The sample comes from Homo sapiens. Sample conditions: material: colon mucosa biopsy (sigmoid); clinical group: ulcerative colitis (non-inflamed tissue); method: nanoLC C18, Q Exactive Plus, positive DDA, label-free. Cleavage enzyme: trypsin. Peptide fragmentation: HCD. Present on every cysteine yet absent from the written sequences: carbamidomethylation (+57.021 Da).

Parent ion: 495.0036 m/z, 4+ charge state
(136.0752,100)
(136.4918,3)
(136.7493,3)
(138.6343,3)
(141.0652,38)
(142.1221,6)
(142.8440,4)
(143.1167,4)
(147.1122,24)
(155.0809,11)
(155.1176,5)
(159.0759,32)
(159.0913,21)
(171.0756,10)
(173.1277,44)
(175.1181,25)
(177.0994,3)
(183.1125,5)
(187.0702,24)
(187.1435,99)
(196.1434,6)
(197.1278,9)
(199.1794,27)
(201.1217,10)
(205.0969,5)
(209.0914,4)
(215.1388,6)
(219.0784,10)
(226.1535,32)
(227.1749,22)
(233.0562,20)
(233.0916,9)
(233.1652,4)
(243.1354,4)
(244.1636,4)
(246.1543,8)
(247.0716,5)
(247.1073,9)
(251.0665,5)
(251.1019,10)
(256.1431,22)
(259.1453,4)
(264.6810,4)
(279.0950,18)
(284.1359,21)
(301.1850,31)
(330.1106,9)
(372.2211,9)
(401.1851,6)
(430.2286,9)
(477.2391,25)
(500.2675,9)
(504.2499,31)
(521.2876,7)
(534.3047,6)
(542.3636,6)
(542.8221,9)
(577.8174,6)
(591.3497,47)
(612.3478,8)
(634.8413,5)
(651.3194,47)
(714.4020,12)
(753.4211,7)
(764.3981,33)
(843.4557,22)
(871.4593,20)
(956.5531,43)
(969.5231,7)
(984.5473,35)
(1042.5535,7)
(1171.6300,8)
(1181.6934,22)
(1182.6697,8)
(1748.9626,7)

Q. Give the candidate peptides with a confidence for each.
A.
#1 GEYDMTVPKLEGDLKGPK (99%)

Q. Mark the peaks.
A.
136.0752: Y immonium
591.3497: y11 2+
956.5531: y9
159.0759: a2
226.1535: y2-H2O
301.1850: y3
147.1122: y1
187.0702: b2
843.4557: y8
1181.6934: y11
714.4020: y7
542.8221: y10 2+
534.3047: y10-NH3 2+
542.3636: y5
244.1636: y2

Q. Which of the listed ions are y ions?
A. y1, y2, y3, y5, y7, y8, y9, y10 and y11.

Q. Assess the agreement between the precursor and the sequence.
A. The computed m/z is 495.0054; the error is therefore -3.6 ppm.

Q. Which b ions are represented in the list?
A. b2.